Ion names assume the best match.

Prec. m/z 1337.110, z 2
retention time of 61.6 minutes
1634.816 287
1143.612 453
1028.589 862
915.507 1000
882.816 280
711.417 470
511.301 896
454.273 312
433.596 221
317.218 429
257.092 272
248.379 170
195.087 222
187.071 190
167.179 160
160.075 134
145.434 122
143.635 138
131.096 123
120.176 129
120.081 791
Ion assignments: 317.218 = y3, 454.273 = y4, 511.301 = y5, 711.417 = y7, 915.507 = y9, 1028.589 = y10, 1143.612 = y11, 1634.816 = y15, 187.071 = internal-GE, 195.087 = internal-GH, 120.081 = Imm-F
Rank 1: MSFGEIEEDAYQEDLGFSLGHLGK at M+1
Estimated probability: 90%
Modified residues: none | Molecular formula: C118H174N28O41S | Intensity explained: 77% | Protein match: U4/U6 small nuclear ribonucleoprotein Prp31 (PRPF31, Q8WWY3) | Position in protein: 378-401 | Species: Homo sapiens | Order not fixed by the main ion series: M1-D9, A10-E13, G16-F17, S18-L19, L22-K24

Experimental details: The sample was taken from Homo sapiens. The sample was digested using trypsin. The experiment used HCD for fragmentation.